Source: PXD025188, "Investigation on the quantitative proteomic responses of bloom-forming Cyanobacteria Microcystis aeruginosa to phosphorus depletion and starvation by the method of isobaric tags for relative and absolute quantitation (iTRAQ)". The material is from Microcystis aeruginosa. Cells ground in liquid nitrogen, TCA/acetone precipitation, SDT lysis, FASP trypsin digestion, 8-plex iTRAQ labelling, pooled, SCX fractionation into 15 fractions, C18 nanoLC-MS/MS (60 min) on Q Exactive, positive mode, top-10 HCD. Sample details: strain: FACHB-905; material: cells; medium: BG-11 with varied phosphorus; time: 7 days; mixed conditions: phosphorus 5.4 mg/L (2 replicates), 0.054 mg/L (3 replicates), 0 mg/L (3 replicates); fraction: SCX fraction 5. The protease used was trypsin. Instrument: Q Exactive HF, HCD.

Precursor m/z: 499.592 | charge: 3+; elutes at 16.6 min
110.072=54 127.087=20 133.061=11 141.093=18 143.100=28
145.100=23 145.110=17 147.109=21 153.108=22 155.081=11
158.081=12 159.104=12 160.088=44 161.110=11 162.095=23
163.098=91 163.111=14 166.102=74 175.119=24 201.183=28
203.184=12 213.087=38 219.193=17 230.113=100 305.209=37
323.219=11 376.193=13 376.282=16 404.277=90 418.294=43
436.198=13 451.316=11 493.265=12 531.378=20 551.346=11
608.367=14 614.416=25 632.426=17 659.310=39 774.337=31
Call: [+304.2054]-VFGPDETASNR
Conf.: almost certain
Close rivals: -
PTMs: an iTRAQ 8-plex tag on the N-terminus; Chemical formula: C57[13C]7H101N18[15N]O22; Monoisotopic mass: 1495.7574 Da; Intensity explained: 26%; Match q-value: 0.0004; Species: Microcystis aeruginosa; Residues the ladder does not order: P4-A8, S9-N10
Explained peaks:
404.277	b1
659.310	y6-H2O
305.209	whole tag
774.337	y7-H2O
175.119	y1
376.282	a1
608.367	b3
436.198	y8-H2O++
376.193	y3
551.346	b2